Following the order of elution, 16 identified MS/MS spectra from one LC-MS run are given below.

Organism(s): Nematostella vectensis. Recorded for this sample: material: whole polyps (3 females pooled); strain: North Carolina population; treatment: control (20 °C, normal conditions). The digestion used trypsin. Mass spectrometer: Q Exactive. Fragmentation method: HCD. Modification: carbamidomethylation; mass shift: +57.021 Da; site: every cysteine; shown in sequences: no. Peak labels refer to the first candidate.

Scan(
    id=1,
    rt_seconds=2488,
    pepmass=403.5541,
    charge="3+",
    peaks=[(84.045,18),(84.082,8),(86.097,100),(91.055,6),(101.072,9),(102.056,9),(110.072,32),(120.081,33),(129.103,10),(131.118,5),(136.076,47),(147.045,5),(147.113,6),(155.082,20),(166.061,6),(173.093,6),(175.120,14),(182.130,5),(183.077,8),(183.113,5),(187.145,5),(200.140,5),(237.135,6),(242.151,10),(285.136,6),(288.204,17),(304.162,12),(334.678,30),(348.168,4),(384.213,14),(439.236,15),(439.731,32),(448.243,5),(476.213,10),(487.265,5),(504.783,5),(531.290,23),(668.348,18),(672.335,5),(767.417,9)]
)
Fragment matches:
175.120  y1 +R
288.204  y2 +L
531.290  y4 +NE
668.348  y5 +H
334.678  y5^2
767.417  y6 +V
384.213  y6^2
448.243  y7^2 +Q
504.783  y8^2 +L
439.236  y7-18^2
439.731  y7-17^2
183.077  b2-18
102.056  a1
173.093  a2
237.135  int VH
242.151  int LQ
84.045  immonium E-18
86.097  immonium L/I
101.072  immonium Q
110.072  immonium H
Candidate peptides:
1. EALQVHNELR - confident, 99%
Precursor error: +7.9 ppm
Protein's organism: Nematostella vectensis
Order not shown by the fragments: E1-A2, N7-E8

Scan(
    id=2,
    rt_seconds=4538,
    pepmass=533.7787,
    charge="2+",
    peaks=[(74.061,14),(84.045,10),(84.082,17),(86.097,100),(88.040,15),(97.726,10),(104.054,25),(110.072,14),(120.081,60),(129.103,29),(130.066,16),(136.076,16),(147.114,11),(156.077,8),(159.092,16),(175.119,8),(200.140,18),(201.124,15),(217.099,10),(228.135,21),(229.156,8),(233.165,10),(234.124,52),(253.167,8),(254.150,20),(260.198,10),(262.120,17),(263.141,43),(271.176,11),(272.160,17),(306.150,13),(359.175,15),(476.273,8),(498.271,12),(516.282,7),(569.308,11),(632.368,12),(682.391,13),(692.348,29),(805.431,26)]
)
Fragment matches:
147.114  y1 +K
260.198  y2 +I
476.273  y4 +SE
692.348  y6 +TD
805.431  y7 +I
262.120  b2 +NF
129.103  y1-18
234.124  a2
74.061  immonium T
84.045  immonium E-18
84.082  immonium K-17
86.097  immonium L/I
88.040  immonium D
120.081  immonium F
Candidate peptides:
1. NFITDSEIK - confident, 99%
Precursor error: +8.1 ppm
Protein's organism: Nematostella vectensis
Order not shown by the fragments: N1-F2, T4-D5, S6-E7

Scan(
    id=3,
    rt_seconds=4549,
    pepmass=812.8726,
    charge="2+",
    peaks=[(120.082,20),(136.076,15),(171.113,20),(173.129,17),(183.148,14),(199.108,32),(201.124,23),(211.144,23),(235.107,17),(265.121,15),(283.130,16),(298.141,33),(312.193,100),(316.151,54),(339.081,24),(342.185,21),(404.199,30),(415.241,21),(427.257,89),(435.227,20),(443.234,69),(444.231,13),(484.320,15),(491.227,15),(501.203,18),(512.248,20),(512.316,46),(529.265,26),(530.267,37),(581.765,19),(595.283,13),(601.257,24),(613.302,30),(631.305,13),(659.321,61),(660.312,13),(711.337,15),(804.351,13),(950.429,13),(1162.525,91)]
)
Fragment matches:
404.199  y3 +PCK
491.227  y4 +S
659.321  y6 +PA
1162.525  y10
581.765  y10^2
201.124  b2 +VT
316.151  b3 +D
298.141  b3-18
173.129  a2
804.351  prec-17^2
120.082  immonium F
136.076  immonium Y
Candidate peptides:
1. VTDFPDYQPASPCK - confident, 99%
Precursor error: +4.1 ppm
Protein's organism: Nematostella vectensis
Order not shown by the fragments: V1-T2, P5-Q8, P9-A10, P12-K14

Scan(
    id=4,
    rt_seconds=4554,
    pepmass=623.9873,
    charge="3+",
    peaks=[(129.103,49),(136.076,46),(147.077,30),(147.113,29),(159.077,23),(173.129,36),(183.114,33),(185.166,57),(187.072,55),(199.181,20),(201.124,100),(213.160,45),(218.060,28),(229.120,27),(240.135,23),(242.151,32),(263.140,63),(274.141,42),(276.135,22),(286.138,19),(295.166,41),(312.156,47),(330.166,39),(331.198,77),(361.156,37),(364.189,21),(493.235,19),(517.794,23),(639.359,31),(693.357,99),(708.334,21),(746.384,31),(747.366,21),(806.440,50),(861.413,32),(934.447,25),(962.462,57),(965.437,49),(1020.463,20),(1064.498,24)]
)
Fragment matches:
147.113  y1 +K
331.198  y3 +PS
693.357  y7
806.440  y8 +L
708.334  b6
965.437  b8 +EQ
1064.498  b9 +V
129.103  y1-18
242.151  int LGA
Candidate peptides:
1. LHAQEEEQVLGASFPSK - probable, 90%
Precursor error: +7.1 ppm
Protein's organism: Nematostella vectensis
Order not shown by the fragments: L1-E6, E7-Q8, G11-F14, P15-S16

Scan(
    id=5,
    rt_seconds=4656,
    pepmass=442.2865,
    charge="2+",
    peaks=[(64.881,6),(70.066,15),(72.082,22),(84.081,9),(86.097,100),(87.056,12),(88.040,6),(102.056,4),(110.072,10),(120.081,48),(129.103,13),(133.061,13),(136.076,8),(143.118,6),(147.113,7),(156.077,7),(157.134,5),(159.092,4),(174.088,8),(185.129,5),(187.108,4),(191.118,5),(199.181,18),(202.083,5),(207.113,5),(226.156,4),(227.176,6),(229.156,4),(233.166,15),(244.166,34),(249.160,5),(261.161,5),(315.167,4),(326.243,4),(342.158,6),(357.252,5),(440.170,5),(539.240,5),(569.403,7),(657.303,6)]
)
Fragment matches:
147.113  y1 +K
244.166  y2 +P
357.252  y3 +I
569.403  y5 +LV
202.083  b2 +NS
315.167  b3 +L
129.103  y1-18
226.156  y2-18
87.056  a1
174.088  a2
199.181  int LL-28
227.176  int LL
326.243  int LLV
70.066  immonium P
72.082  immonium V
84.081  immonium K-17
86.097  immonium L/I
Candidate peptides:
1. NSLLVIPK - probable, 90%
2. NSILVLPK - unlikely, 5%
Mass alone cannot separate the I and L versions.
Precursor error: +5.2 ppm
Order not shown by the fragments: N1-S2, L4-V5

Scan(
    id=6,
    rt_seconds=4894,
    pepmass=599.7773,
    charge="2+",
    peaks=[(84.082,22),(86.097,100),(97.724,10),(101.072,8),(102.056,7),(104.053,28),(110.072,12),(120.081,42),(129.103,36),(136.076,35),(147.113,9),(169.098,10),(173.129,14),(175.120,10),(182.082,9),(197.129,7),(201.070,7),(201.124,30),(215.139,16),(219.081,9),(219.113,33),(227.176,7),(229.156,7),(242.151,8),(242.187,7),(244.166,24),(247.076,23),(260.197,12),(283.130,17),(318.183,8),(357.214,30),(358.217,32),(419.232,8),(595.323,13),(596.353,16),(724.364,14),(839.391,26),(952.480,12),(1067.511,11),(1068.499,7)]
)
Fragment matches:
175.120  y1 +R
595.323  y5
724.364  y6 +E
839.391  y7 +D
952.480  y8 +I
1067.511  y9 +D
247.076  b2 +MD
219.081  a2
86.097  immonium L/I
102.056  immonium E
104.053  immonium M
136.076  immonium Y
Candidate peptides:
1. MDIDEGLYSR - confident, 99%
Precursor error: +5.4 ppm
Protein's organism: Nematostella vectensis
Order not shown by the fragments: G6-S9

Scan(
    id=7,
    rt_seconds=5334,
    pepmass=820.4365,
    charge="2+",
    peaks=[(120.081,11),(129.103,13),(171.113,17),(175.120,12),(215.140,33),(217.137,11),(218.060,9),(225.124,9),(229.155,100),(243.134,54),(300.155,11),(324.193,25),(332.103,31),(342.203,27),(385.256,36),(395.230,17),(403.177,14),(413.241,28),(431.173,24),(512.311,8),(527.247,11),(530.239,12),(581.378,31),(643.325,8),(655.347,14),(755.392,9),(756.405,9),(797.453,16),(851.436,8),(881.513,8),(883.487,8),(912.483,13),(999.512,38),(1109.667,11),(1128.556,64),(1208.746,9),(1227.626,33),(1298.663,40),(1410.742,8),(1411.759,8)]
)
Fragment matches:
175.120  y1 +R
385.256  y3 +PI
581.378  y5 +PV
797.453  y7 +SE
912.483  y8 +D
999.512  y9 +S
1128.556  y10 +E
1227.626  y11 +V
1298.663  y12 +A
243.134  b2 +EL
342.203  b3 +V
413.241  b4 +A
512.311  b5 +V
225.124  b2-18
324.193  b3-18
395.230  b4-18
215.140  a2
171.113  int VA
300.155  int AVE
Candidate peptides:
1. ELVAVESDSEPVPIR - confident, 99%
Precursor error: +7.3 ppm
Protein's organism: Nematostella vectensis
Order not shown by the fragments: E1-L2, S9-E10, P11-V12, P13-I14

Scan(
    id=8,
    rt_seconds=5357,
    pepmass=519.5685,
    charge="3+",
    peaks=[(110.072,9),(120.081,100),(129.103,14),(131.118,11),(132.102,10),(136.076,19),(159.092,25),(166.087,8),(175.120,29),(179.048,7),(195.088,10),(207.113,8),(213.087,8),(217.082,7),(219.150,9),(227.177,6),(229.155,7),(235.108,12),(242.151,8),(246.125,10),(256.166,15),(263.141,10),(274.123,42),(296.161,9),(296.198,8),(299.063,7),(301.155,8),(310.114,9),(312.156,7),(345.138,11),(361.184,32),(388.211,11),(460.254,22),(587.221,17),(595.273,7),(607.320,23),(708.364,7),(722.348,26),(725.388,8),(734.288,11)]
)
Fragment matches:
175.120  y1 +R
361.184  y3 +AD
460.254  y4 +V
607.320  y5 +F
722.348  y6 +D
195.088  b2 +GH
310.114  b3 +D
587.221  b5 +YN
734.288  b6 +F
217.082  int TD
110.072  immonium H
120.081  immonium F
136.076  immonium Y
Candidate peptides:
1. GHDYNFTDFVADR - confident, 99%
Precursor error: +9.3 ppm
Order not shown by the fragments: G1-H2, Y4-N5, A11-D12

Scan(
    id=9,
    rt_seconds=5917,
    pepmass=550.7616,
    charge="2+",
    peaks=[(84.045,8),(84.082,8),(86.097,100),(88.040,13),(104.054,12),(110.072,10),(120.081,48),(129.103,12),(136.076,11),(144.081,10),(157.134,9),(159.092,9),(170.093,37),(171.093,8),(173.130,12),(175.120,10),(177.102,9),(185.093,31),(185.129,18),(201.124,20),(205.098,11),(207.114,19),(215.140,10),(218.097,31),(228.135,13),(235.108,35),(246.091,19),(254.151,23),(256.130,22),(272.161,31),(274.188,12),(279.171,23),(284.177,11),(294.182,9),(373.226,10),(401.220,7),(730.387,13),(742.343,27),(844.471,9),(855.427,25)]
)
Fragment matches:
294.182  y2 +FK
742.343  y6
855.427  y7 +I
246.091  b2 +NM
129.103  y1-18
218.097  a2
84.045  immonium E-18
84.082  immonium K-17
86.097  immonium L/I
88.040  immonium D
104.054  immonium M
120.081  immonium F
Candidate peptides:
1. NMIGDEFFK - probable, 90%
Precursor error: +7.1 ppm
Protein's organism: Nematostella vectensis
Order not shown by the fragments: N1-M2, G4-F7, F8-K9

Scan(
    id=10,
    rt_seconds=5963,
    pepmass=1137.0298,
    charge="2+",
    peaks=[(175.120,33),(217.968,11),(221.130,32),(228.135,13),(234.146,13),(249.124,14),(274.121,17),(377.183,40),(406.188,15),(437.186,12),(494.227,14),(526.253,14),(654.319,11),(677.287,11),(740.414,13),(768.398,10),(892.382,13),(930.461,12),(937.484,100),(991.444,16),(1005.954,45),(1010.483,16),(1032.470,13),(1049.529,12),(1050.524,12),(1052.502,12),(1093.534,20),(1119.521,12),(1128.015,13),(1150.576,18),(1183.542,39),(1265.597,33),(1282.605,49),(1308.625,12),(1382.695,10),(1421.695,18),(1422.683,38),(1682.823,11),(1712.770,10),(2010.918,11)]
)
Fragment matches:
175.120  y1 +R
937.484  y8
1052.502  y9 +D
1183.542  y10 +M
1282.605  y11 +V
677.287  b6
892.382  b8 +SQ
991.444  b9 +V
1265.597  y11-17
1128.015  prec-18^2
Candidate peptides:
1. ALDDFDSQVVMDPASYSEKR - probable, 90%
Precursor error: +5.8 ppm
Protein's organism: Nematostella vectensis
Order not shown by the fragments: A1-D6, S7-Q8, P13-K19

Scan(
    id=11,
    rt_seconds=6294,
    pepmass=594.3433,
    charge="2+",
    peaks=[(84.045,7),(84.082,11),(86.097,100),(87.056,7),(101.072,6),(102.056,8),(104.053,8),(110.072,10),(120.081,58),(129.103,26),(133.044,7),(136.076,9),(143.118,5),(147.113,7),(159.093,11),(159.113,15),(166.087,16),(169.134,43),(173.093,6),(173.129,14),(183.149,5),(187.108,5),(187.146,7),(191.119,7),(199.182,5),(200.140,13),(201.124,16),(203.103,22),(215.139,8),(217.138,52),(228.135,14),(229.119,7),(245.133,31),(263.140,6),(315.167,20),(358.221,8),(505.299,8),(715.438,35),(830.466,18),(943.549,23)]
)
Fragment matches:
147.113  y1 +K
505.299  y5
715.438  y7 +PI
830.466  y8 +D
943.549  y9 +I
245.133  b2 +LM
358.221  b3 +I
129.103  y1-18
217.138  a2
173.129  int IS-28
187.146  int LT-28
201.124  int IS
215.139  int LT
229.119  int ID
84.082  immonium K-17
86.097  immonium L/I
104.053  immonium M
Candidate peptides:
1. LMIDPISGLTK - confident, 99%
Precursor error: +7.5 ppm
Protein's organism: Nematostella vectensis
Order not shown by the fragments: L1-M2, P5-I6, S7-T10

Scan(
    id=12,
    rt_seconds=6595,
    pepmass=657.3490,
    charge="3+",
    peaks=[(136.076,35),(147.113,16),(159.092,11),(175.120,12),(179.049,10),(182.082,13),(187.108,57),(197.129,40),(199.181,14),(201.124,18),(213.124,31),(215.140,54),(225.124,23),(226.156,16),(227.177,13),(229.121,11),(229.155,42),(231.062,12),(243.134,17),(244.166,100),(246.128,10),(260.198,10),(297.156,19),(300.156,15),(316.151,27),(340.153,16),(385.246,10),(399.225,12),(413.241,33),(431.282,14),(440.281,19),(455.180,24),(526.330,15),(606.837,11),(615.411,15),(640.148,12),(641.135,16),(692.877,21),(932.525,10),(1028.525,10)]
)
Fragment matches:
147.113  y1 +K
244.166  y2 +P
606.837  y10^2
692.877  y12^2 +TA
243.134  b2 +EL
226.156  y2-18
225.124  b2-18
340.153  b3-18
455.180  b4-18
215.140  a2
136.076  immonium Y
Candidate peptides:
1. ELDDITAYEDHVVLIPK - probable, 90%
Precursor error: +10.5 ppm
Protein's organism: Nematostella vectensis
Order not shown by the fragments: E1-L2, D3-I5, T6-A7, Y8-I15

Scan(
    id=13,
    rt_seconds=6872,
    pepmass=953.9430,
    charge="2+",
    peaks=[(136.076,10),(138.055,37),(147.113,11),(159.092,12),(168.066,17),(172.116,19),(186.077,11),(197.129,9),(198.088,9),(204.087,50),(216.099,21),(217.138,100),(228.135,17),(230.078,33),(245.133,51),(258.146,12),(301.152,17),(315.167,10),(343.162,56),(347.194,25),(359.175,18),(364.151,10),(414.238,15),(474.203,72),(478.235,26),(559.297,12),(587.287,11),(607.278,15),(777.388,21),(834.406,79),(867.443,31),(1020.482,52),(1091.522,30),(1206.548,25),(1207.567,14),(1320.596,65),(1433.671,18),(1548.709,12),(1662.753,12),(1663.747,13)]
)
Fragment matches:
147.113  y1 +K
347.194  y3 +AE
478.235  y4 +M
607.278  y5 +E
777.388  y7 +GL
834.406  y8 +G
1020.482  y9 +W
1091.522  y10 +A
1206.548  y11 +D
1320.596  y12 +N
1433.671  y13 +I
1548.709  y14 +D
1662.753  y15 +N
245.133  b2 +MI
359.175  b3 +N
474.203  b4 +D
587.287  b5 +I
258.146  y2-18
217.138  a2
559.297  a5
228.135  int IN
230.078  int ND
343.162  int IND
159.092  immonium W
1663.747  y15 iso1
Candidate peptides:
1. MINDINDAWGGLEMAEK - confident, 99%
Precursor error: +6.0 ppm
Order not shown by the fragments: M1-I2, G11-L12, A15-E16

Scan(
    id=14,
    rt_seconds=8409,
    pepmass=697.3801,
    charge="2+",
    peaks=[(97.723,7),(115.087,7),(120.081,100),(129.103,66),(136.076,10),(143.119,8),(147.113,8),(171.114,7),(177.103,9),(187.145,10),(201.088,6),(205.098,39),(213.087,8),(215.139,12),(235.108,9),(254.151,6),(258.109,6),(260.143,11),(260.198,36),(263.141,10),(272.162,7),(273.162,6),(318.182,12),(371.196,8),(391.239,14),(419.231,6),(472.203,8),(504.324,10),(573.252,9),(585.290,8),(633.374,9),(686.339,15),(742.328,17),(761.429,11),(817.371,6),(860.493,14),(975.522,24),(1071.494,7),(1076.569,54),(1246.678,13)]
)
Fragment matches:
260.198  y2 +KL
391.239  y3 +M
504.324  y4 +L
761.429  y6 +QE
860.493  y7 +V
975.522  y8 +D
1076.569  y9 +T
1246.678  y11 +GI
205.098  b2 +FG
318.182  b3 +I
419.231  b4 +T
177.103  a2
143.119  int GI-28
171.114  int GI
187.145  int IT-28
215.139  int IT
254.151  int GIT-18
258.109  int QE
260.143  int MK
272.162  int GIT
371.196  int QEL
472.203  int DVQE
120.081  immonium F
Candidate peptides:
1. FGITDVQELMKL - confident, 99%
Precursor error: +9.6 ppm
Protein's organism: Nematostella vectensis
Order not shown by the fragments: Q7-E8, K11-L12

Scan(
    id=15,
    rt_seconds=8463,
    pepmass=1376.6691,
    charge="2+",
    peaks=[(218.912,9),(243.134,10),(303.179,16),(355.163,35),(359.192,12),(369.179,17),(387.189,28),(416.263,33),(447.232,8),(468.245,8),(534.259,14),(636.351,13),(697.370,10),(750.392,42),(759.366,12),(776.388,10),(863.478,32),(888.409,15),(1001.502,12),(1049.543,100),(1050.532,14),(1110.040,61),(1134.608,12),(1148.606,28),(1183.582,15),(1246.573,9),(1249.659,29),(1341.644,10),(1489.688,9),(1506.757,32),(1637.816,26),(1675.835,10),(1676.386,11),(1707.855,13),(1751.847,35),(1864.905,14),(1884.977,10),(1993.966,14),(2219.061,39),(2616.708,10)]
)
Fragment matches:
303.179  y2 +QR
416.263  y3 +L
636.351  y5 +GY
750.392  y6 +N
863.478  y7 +L
1049.543  y9 +GE
1148.606  y10 +V
1249.659  y11 +T
1506.757  y13 +EQ
1637.816  y14 +M
1751.847  y15 +N
1864.905  y16 +I
1993.966  y17 +E
2219.061  y20 +PGA
1110.040  y20^2
1183.582  y21^2 +F
387.189  b4
534.259  b5 +F
759.366  b8 +PGA
888.409  b9 +E
1001.502  b10 +I
1246.573  b12 +NM
369.179  b4-18
359.192  a4
243.134  int EI
355.163  int PGAE
468.245  int PGAEI
Candidate peptides:
1. SALDFPGAEINMEQTVGELNGYLQR - probable, 90%
Precursor error: +2.3 ppm
Protein's organism: Nematostella vectensis
Order not shown by the fragments: S1-D4, P6-A8, E13-Q14, G17-E18, G21-Y22, Q24-R25

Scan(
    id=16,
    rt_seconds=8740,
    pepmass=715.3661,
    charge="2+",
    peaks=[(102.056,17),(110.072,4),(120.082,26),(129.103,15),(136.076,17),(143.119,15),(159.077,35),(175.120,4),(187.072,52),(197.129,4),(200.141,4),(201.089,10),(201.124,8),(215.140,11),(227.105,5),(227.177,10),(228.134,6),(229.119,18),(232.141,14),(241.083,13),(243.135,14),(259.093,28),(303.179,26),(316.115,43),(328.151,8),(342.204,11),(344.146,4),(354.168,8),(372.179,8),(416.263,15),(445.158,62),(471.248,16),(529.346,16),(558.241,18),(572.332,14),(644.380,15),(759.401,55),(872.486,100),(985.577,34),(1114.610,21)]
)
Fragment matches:
175.120  y1 +R
232.141  y2 +G
303.179  y3 +A
416.263  y4 +I
529.346  y5 +L
644.380  y6 +D
759.401  y7 +D
872.486  y8 +I
985.577  y9 +I
1114.610  y10 +E
187.072  b2 +DA
316.115  b3 +E
445.158  b4 +E
558.241  b5 +I
159.077  a2
201.089  int AE
201.124  int ID-28
215.140  int EI-28
227.177  int II
229.119  int ID
241.083  int EE-18
243.135  int EI
259.093  int EE
342.204  int IID
344.146  int IDD
354.168  int EEI-18
372.179  int EEI
471.248  int EIID
102.056  immonium E
Candidate peptides:
1. DAEEIIDDLIAGR - confident, 99%
Precursor error: +5.6 ppm
Protein's organism: Nematostella vectensis
Order not shown by the fragments: D1-A2